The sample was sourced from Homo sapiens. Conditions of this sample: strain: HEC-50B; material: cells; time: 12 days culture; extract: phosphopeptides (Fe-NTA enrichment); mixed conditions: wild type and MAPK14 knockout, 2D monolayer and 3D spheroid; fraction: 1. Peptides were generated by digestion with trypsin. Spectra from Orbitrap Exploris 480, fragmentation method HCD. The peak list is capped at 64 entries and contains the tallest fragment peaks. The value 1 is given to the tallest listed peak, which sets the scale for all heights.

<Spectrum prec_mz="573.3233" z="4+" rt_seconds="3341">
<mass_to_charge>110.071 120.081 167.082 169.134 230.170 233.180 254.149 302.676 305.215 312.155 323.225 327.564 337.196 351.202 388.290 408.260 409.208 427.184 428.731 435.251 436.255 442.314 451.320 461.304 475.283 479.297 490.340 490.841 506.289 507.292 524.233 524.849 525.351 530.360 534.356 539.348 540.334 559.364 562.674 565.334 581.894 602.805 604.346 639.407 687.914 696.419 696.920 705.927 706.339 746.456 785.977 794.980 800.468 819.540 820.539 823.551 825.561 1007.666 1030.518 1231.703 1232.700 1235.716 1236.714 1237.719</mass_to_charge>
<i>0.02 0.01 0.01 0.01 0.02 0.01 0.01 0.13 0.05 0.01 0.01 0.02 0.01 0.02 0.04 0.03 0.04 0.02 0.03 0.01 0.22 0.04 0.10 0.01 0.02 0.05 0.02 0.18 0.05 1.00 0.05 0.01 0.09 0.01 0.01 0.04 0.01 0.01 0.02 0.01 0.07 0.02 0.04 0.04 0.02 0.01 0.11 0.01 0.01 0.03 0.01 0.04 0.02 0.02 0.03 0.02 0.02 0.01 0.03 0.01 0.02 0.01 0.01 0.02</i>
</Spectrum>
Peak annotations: [(451.320, "y(1) +K[+304.2071]"), (442.314, "y(2)++ +K[+304.2071]"), (490.841, "y(3)++ +P"), (327.564, "y(3)+++"), (436.255, "b(1) +[+304.2071]-M"), (507.292, "b(2) +A"), (604.346, "b(3) +P"), (800.468, "b(5) +PV"), (1030.518, "b(7) +DD"), (525.351, "y(4)-H3PO4++"), (565.334, "y(4)-H2O++"), (581.894, "y(5)-H3PO4++"), (639.407, "y(6)-H3PO4++"), (696.920, "y(7)-H3PO4++"), (746.456, "y(8)-H3PO4++"), (794.980, "y(9)-H3PO4++"), (408.260, "a(1)"), (479.297, "a(2)"), (312.155, "int PVD"), (409.208, "int PPVD"), (427.184, "int PVDD"), (524.233, "int PPVDD"), (530.360, "int PK[+304.2071]"), (305.215, "cleaved tag")]
Candidates:
* [+304.2071]-MAPPVDDLS[+79.9663]PK[+304.2071]K[+304.2071]	0.99
Elemental formula: C81[13C]21H172N17[15N]6O30PS | Monoisotopic mass: 2289.2625 Da | Error: +0.7 ppm | Bond coverage: 8 of 11 | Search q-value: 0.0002 | Protein: PHD finger protein 3 (PHF3, Q92576) | Position in protein: 1125-1136 | Precursor neutral mass: 2289.264 Da | Order taken from the database: P4-V5, L8-S9